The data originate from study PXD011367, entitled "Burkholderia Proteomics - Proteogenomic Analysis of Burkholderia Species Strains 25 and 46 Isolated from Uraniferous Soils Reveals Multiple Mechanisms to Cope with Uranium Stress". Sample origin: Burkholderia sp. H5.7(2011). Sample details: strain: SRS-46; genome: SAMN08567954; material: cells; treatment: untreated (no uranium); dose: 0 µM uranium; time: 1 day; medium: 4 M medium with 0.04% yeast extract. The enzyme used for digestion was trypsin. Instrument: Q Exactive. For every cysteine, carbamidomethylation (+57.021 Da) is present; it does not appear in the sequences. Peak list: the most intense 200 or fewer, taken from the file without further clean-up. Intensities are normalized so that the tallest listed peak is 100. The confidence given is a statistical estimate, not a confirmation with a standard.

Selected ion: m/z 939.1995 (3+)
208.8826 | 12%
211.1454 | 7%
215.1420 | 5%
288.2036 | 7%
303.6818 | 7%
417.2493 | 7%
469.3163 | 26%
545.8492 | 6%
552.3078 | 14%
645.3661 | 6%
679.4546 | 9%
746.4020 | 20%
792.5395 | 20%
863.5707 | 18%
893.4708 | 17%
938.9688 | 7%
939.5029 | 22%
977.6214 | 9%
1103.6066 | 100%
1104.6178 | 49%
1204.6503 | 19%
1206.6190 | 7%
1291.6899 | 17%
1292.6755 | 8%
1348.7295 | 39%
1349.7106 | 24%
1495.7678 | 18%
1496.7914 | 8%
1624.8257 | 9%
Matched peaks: 288.2036 -> y2 +LR; 417.2493 -> y3 +E; 645.3661 -> y5 +LD; 746.4020 -> y6 +T; 893.4708 -> y7 +F; 1103.6066 -> y9 +PL; 552.3078 -> y9++; 1204.6503 -> y10 +T; 1291.6899 -> y11 +S; 1348.7295 -> y12 +G; 1495.7678 -> y13 +F; 1624.8257 -> y14 +E; 469.3163 -> b5; 679.4546 -> b7 +PI; 792.5395 -> b8 +L; 863.5707 -> b9 +A; 977.6214 -> b10 +N; 545.8492 -> b11++ +L; 211.1454 -> internal PI; 1104.6178 -> y9 isotope
Sequence: AAVKVPILANLTEFGSTPLFTLDELR (prob. 99%)
Modifications: none | Molecular formula: C130H211N31O38 | Monoisotopic mass: 2814.5531 Da | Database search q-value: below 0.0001 | Observed mass: 2814.577 Da | Stretches of unproven order: A1-V5, P6-I7, P18-L19, L22-D23, L25-R26